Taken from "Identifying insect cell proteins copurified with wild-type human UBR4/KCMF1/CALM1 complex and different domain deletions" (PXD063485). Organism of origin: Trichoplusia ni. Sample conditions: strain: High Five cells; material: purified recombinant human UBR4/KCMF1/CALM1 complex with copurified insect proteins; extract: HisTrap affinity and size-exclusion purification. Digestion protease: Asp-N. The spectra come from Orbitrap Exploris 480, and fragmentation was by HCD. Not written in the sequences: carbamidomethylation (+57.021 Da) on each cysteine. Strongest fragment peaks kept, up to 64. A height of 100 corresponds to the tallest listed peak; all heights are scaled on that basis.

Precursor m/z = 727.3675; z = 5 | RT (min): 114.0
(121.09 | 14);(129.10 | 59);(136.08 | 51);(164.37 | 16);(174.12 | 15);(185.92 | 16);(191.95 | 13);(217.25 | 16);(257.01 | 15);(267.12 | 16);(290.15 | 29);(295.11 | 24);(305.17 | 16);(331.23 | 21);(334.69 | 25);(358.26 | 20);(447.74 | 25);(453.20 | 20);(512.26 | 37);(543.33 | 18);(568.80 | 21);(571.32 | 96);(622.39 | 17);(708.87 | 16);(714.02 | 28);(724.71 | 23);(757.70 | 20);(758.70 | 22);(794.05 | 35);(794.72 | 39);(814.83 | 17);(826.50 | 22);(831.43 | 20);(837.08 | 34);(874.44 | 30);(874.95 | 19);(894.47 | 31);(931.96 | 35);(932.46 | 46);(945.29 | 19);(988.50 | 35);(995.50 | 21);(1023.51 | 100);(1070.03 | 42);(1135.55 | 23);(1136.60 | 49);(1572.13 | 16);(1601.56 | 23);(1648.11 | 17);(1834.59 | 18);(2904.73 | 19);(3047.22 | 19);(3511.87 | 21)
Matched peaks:
331.23	y3 +KAL
622.39	y5 +YK
874.44	y15^2+
931.96	y16^2+ +D
988.50	y17^2+ +I
1070.03	y18^2+ +Y
1135.55	y19^2+ +M
571.32	b5
334.69	b6^2+ +P
894.47	b8 +PE
447.74	b8^2+
1023.51	b9 +E
512.26	b9^2+
1136.60	b10 +L
568.80	b10^2+
543.33	a5
267.12	internal MY-28
295.11	internal MY
453.20	internal PPEE
136.08	imm(Y)
932.46	y16^2+ isotope
ID: DSRVLPPEELVQMYIDSDSKSLTEYDYKKAL
Est. probability: 90%
PTMs: none | Theoretical neutral mass: 3631.7967 Da | Precursor error: +1.2 ppm | Protein match: Nuclear pore complex protein Nup133 (LOC113492995, A0A7E5VE26)